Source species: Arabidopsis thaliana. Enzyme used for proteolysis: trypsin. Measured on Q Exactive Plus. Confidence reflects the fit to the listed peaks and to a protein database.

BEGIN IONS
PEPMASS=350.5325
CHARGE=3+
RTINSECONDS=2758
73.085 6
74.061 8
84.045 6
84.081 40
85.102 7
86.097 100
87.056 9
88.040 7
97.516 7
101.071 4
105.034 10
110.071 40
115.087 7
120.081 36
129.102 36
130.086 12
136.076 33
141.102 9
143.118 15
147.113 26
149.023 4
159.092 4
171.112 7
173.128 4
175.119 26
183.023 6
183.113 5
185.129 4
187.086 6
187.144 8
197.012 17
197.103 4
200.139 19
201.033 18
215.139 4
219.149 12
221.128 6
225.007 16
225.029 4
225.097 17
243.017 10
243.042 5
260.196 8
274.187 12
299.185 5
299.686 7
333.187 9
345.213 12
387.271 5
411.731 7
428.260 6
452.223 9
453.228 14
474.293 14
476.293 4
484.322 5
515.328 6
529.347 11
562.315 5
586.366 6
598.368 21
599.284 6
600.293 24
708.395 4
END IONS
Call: NLSHPNIVR
Estimated confidence: probable
Chemical formula: C45H76N16O13
Calculated mass: 1048.5778 Da
Precursor mass error: -2.0 ppm
Intensity explained: 31%
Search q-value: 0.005
Residues whose order the peaks leave open: N1-L2, S3-H4, P5-N6
Fragment matches:
86.097  immonium L/I
110.071  immonium H
175.119  y1
598.368  y5
200.139  a2
274.187  y2
452.223  b4
87.056  a1
299.686  y5²⁺
411.731  y7²⁺
387.271  y3